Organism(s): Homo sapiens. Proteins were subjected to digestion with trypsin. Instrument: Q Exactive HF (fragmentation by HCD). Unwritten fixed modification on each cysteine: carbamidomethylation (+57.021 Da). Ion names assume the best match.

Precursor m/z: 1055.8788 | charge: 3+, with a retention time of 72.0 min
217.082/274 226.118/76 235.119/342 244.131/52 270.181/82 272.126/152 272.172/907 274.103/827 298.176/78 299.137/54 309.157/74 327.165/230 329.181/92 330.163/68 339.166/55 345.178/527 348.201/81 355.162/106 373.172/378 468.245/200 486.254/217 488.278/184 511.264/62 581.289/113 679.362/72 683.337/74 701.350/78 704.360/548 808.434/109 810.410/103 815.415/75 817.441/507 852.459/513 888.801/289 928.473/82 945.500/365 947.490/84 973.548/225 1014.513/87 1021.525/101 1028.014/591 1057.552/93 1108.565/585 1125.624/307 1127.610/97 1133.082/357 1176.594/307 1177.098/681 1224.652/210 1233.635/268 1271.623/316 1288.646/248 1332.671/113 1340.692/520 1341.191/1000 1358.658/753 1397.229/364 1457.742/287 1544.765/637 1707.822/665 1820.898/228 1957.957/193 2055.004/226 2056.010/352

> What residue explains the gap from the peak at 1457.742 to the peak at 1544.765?
Gap: 87.023 | Match: serine (S) | Residue mass: 87.032

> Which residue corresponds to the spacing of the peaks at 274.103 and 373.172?
The spacing of 99.069 matches valine (V), whose residue mass is 99.068.

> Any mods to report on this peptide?
No.

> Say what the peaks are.
488.278: y4
704.360: y6 +SE
817.441: y7 +L
945.500: y8 +Q
1108.565: y9 +Y
1271.623: y10 +Y
1358.658: y11 +S
1457.742: y12 +V
1544.765: y13 +S
1707.822: y14 +Y
1820.898: y15 +L
1957.957: y16 +H
2055.004: y17 +P
1028.014: y17++
1133.082: y19++ +PL
1176.594: y20++ +S
1340.692: y23++ +SQL
1397.229: y24++ +L
217.082: b2 +TD
274.103: b3 +G
373.172: b4 +V
486.254: b5 +L
701.350: b7 +SQ
928.473: y8-NH3
1288.646: y22-NH3++
355.162: b4-H2O
468.245: b5-H2O
683.337: b7-H2O
345.178: a4
235.119: int PH
270.181: int GVL
272.126: int DGV
298.176: int LSP
329.181: int LSQ
330.163: int LSE
348.201: int LPH
511.264: int PHLY
1177.098: y20++ isotope
1341.191: y23++ isotope
2056.010: y17 isotope

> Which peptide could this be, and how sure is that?
  TDGVLSQLSPLPHLYSVSYYQLSEELAR	0.99

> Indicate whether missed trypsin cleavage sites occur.
No missed sites.

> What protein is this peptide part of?
Protein furry homolog-like (FRYL, O94915), residues 1250 to 1277.

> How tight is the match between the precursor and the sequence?
+3.7 ppm, based on a calculated m/z of 1055.8749.

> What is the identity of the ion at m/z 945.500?
The peak at m/z 945.500 is y8: the last 8 residues (QLSEELAR), charge 1+.